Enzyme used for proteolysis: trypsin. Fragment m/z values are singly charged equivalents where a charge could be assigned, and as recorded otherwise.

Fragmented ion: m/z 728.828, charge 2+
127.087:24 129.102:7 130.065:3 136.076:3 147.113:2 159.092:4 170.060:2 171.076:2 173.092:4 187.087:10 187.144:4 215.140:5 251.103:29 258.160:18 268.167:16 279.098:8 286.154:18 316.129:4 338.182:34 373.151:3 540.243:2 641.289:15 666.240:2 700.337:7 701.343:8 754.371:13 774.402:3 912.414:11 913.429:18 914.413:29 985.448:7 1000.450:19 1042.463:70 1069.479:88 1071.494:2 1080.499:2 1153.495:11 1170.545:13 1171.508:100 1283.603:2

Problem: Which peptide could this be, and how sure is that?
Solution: VWEGAC[Carbamidomethyl]LTSDYR
ID confidence: 99%

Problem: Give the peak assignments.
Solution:
136.076,immonium Y
159.092,immonium W
187.144,internal-LT-28
215.140,internal-LT
251.103,internal-DY-28
258.160,a2
279.098,internal-DY
286.154,b2
316.129,internal-WE
338.182,y2
373.151,internal-WEG
540.243,y4
641.289,y5
754.371,y6
914.413,y7
985.448,y8
1042.463,y9
1153.495,y10-18
1171.508,y10

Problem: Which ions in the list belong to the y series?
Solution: y2, y4, y5, y6, y7, y8, y9 and y10.

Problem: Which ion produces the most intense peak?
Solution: m/z 1171.508 corresponds to y10, i.e. the last 10 residues (EGACLTSDYR), charge 1+.

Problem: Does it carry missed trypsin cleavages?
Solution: No missed sites.

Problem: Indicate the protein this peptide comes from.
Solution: Unconventional myosin-Va isoform X1 (LOC113499869, A0A7E5W6V9, Trichoplusia ni), residues 21 to 32.